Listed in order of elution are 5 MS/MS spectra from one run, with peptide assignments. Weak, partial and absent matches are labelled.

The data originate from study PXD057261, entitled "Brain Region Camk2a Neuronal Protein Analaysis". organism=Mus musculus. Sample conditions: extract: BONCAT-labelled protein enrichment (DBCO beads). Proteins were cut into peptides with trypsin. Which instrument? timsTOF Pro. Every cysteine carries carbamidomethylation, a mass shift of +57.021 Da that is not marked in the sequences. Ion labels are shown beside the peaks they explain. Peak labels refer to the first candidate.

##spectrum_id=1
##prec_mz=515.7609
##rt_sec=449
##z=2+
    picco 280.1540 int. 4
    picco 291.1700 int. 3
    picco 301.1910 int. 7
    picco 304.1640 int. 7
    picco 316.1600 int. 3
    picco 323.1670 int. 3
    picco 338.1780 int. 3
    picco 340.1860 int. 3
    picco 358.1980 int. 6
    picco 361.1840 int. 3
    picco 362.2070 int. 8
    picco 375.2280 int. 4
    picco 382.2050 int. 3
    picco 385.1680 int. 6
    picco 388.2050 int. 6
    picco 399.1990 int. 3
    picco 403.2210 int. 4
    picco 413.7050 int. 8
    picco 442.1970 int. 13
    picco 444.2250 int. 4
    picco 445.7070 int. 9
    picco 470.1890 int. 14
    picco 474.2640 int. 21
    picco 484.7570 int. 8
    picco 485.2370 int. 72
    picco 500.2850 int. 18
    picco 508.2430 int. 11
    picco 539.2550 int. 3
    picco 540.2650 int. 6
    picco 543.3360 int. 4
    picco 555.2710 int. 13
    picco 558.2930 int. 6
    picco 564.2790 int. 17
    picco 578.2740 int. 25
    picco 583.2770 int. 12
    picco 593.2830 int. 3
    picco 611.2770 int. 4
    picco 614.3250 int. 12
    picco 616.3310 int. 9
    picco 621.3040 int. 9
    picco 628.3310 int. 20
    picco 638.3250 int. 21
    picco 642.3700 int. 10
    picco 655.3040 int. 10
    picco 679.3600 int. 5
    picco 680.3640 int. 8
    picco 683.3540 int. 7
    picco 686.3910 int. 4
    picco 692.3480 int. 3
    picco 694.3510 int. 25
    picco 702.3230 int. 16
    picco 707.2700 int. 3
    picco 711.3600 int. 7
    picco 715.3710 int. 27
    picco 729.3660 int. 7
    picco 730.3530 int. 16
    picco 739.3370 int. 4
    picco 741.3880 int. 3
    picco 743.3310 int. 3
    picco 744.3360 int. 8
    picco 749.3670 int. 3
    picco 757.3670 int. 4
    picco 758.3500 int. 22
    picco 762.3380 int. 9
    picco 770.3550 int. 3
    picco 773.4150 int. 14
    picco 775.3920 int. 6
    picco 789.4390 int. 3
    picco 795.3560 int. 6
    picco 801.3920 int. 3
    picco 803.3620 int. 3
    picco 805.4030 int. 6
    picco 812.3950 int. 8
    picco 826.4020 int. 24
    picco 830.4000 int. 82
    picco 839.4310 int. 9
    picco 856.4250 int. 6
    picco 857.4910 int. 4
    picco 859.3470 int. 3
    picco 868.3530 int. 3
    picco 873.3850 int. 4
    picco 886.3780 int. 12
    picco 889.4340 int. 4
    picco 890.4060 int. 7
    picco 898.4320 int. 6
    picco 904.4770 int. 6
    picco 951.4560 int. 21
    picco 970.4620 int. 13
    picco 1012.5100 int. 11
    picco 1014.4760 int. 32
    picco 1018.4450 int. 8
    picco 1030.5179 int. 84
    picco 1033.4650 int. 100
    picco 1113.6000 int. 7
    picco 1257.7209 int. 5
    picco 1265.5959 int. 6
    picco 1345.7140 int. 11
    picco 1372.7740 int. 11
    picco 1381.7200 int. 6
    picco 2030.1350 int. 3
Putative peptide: unassigned

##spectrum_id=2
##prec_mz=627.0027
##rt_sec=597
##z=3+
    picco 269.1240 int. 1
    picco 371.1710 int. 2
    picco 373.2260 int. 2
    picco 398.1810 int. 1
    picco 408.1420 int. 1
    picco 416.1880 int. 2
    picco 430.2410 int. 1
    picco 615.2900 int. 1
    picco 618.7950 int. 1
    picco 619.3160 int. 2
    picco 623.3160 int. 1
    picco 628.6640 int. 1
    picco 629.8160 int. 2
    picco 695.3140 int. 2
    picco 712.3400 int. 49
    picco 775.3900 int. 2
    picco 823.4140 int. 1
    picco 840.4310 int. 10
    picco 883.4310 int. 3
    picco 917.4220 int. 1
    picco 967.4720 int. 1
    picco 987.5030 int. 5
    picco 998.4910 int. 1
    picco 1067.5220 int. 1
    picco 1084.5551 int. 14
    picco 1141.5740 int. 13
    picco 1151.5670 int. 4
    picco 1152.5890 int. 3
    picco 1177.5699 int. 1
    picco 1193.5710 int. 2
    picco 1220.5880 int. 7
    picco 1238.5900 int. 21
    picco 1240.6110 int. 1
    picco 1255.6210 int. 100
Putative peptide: no confident match

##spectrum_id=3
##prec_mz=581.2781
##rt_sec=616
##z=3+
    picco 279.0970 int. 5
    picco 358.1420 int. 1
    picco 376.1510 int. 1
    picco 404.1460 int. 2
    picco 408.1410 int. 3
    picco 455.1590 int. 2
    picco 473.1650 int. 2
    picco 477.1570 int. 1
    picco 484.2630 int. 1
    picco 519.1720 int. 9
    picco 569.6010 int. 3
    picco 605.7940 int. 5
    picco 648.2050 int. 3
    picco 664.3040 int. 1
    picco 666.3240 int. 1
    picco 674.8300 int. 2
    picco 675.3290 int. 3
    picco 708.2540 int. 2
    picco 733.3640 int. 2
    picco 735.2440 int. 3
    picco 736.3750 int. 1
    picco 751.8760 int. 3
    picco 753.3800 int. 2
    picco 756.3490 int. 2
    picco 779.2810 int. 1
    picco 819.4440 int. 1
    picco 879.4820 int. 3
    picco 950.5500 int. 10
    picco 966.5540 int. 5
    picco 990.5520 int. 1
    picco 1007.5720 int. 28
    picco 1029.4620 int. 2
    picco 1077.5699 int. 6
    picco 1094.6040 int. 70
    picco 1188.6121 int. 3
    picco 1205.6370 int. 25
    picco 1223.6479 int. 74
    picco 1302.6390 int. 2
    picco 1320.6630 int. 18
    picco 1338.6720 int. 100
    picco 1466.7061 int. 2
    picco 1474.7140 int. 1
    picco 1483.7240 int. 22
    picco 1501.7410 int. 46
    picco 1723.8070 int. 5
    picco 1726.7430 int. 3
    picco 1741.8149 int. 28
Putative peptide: not identified

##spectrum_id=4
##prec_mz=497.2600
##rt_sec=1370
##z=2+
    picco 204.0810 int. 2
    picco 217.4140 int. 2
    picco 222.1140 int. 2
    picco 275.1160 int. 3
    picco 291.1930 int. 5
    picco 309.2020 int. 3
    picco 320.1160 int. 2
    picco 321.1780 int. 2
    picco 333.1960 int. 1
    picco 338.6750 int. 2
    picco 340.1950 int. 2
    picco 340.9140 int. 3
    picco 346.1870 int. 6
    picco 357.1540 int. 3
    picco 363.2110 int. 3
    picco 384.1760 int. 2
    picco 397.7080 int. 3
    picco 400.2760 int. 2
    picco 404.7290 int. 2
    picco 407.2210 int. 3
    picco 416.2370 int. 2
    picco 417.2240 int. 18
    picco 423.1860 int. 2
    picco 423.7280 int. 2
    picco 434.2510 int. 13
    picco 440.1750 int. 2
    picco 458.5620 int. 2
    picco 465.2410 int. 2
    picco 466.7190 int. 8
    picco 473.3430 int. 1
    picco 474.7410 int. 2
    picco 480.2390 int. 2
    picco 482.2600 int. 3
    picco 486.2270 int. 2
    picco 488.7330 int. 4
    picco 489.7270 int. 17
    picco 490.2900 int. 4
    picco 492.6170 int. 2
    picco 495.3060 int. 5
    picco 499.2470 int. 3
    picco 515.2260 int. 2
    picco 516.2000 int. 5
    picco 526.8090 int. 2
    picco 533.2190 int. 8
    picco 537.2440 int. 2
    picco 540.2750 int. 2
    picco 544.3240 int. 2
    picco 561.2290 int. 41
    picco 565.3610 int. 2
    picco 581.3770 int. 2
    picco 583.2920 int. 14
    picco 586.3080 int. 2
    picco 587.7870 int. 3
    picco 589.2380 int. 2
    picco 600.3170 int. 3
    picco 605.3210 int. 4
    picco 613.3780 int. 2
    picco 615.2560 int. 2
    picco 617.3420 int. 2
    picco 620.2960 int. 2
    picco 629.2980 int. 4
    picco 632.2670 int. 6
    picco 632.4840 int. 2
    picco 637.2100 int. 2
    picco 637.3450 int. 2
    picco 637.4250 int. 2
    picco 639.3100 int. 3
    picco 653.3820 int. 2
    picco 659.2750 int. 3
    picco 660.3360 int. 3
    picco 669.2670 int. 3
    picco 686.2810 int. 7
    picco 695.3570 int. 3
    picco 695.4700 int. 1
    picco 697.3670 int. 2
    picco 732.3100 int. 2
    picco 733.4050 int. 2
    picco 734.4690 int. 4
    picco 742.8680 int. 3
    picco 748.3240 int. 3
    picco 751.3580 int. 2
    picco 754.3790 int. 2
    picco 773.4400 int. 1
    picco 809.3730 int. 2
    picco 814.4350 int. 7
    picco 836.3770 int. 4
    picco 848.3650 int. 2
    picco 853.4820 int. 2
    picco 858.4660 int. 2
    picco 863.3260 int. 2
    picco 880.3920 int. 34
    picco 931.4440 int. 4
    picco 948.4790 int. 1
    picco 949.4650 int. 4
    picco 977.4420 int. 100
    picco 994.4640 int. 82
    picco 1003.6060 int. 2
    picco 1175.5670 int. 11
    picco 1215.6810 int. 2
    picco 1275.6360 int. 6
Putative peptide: not identified

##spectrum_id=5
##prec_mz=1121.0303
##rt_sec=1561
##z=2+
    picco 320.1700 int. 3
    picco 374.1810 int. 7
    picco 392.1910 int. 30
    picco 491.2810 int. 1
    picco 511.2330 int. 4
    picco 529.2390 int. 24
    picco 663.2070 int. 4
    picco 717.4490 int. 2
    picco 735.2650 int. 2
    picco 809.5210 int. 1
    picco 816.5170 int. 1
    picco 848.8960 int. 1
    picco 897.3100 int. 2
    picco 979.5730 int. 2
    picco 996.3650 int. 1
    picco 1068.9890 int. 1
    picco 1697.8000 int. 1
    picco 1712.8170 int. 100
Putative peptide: no confident match